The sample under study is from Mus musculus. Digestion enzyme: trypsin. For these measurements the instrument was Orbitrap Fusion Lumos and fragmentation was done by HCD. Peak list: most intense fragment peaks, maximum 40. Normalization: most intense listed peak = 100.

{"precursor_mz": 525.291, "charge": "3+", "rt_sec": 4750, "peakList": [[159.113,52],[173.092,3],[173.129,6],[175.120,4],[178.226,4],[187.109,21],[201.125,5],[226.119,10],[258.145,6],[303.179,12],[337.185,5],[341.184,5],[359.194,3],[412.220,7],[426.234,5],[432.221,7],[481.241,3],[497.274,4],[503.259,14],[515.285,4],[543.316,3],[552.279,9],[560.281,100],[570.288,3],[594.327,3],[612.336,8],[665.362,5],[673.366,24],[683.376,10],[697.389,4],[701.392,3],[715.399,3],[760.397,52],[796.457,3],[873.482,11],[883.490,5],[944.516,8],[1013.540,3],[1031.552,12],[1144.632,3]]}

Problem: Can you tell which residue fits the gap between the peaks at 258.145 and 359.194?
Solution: gap=101.049; residue=threonine (T); residue mass=101.048

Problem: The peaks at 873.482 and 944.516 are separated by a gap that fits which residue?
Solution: The gap is 71.034, which matches alanine (A), residue mass 71.037.

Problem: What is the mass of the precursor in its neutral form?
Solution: Take the m/z, subtract 1.00728, multiply what remains by 3, and you get 1572.851 Da.

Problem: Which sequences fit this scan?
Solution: SVATALSALSLGAEQR
Certainty: 0.99
Other contenders: n/a

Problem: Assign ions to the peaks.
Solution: y(1) (175.120) | y(2) (303.179) | y(3) (432.221) | y(4) (503.259) | y(5) (560.281) | y(6) (673.366) | y(6) 2+ (337.185) | y(7) (760.397) | y(8) (873.482) | y(9) (944.516) | y(10) (1031.552) | y(11) (1144.632) | b(2) (187.109) | b(3) (258.145) | b(4) (359.194) | b(6) (543.316) | b(8) (701.392) | y(10)-H2O (1013.540) | b(4)-H2O (341.184) | b(5)-H2O (412.220) | b(7)-H2O (612.336) | b(8)-H2O (683.376) | b(9)-H2O (796.457) | b(10)-H2O (883.490) | a(2) (159.113) | internal-AT (173.092) | internal-LS-CO (173.129) | internal-LS (201.125)

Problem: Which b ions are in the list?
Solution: b2, b3, b4, b6 and b8.

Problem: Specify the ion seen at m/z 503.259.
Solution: That's y(4) at m/z 503.259, in other words the last 4 residues (AEQR), charge 1+.

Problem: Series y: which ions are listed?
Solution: y1, y2, y3, y4, y5, y6, y7, y8, y9, y10 and y11.